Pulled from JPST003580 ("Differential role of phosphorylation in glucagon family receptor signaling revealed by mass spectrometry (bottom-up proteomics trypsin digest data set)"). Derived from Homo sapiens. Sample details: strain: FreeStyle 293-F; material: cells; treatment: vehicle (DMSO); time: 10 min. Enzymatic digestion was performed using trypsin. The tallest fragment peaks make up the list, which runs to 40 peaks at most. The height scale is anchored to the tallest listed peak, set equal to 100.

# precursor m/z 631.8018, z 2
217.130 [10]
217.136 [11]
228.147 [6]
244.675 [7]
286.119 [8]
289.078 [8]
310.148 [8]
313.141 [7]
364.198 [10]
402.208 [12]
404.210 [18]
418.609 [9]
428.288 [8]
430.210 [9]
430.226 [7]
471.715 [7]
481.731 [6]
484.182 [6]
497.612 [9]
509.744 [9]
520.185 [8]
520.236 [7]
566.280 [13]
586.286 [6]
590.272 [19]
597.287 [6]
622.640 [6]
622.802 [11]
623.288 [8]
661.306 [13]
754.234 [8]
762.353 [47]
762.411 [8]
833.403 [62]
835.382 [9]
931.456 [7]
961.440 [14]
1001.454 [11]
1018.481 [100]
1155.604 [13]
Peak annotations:
y3 +QEK: 404.210
y5 +AD: 590.272
y6 +A: 661.306
y7 +T: 762.353
y8 +A: 833.403
y9 +Q: 961.440
y10 +G: 1018.481
y10++: 509.744
y11++ +I: 566.280
b4: 430.210
y10-NH3: 1001.454
a2: 217.136
p-H2O++: 622.802
p-NH3++: 623.288
Suggested sequence: MIGQATAADQEK
Assignment confidence: 0.99
Modifications: none
Share of listed intensity explained: 62%
Bond coverage: 8 of 11
From protein: Protein AF1q (MLLT11, Q13015)
Position in protein: 48-59
Protein's organism: Homo sapiens
Order not shown by the fragments: A8-D9, Q10-K12